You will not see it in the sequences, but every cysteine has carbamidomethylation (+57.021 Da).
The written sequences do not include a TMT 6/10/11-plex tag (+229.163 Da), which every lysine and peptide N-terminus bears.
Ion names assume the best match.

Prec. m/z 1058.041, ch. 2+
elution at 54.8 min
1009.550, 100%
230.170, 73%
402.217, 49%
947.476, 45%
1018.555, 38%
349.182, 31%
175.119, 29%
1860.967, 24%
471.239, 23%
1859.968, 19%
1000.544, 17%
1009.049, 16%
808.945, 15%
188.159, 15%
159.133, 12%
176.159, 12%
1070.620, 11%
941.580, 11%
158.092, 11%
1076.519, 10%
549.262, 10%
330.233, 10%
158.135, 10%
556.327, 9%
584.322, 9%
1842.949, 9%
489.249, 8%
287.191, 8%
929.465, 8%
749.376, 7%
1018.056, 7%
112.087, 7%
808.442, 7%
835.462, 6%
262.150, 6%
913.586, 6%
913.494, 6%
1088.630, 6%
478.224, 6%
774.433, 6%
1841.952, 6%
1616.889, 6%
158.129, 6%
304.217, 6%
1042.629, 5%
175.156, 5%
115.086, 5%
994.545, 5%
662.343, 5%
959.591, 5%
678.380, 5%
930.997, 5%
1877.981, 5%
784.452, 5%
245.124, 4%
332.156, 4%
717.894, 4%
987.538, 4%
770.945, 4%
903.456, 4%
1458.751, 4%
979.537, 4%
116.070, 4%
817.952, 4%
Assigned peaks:
| m/z | ion |
|---|---|
| 230.170 | tag ion |
| 402.217 | b2 |
| 947.476 | y9 |
| 349.182 | y3 |
| 175.119 | y1 |
| 471.239 | b3-H3PO4 |
| 1009.049 | prec-H3PO4^2+ |
| 1070.620 | b6-H3PO4 |
| 941.580 | b5-H3PO4 |
| 158.092 | y1-NH3 |
| 1076.519 | y10 |
| 549.262 | y5 |
| 584.322 | b4-H3PO4 |
| 287.191 | b1 |
| 929.465 | y9-H2O |
| 749.376 | y7 |
| 112.087 | R-NH3 immonium |
| 808.442 | y13-H3PO4^2+ |
| 262.150 | y2 |
| 478.224 | y4 |
| 662.343 | y6 |
| 678.380 | b9-H3PO4^2+ |
| 245.124 | y2-NH3 |
| 332.156 | y3-NH3 |
Match: GDS(ph)LKEPTSIAESSR 98%
Modified residues: phosphorylation on S3 | Monoisotopic mass: 2114.0662 Da | Bonds covered: 11 of 14 | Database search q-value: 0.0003 | Taxon: Homo sapiens

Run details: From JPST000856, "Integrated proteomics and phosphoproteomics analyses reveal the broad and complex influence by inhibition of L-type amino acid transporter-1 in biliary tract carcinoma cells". The sample was obtained from Homo sapiens. Conditions of this sample: strain: KKU-100; material: biliary tract cancer cells; extract: IMAC phosphopeptide enrichment. Peptides were produced with trypsin as the protease. MS/MS acquired on Q Exactive.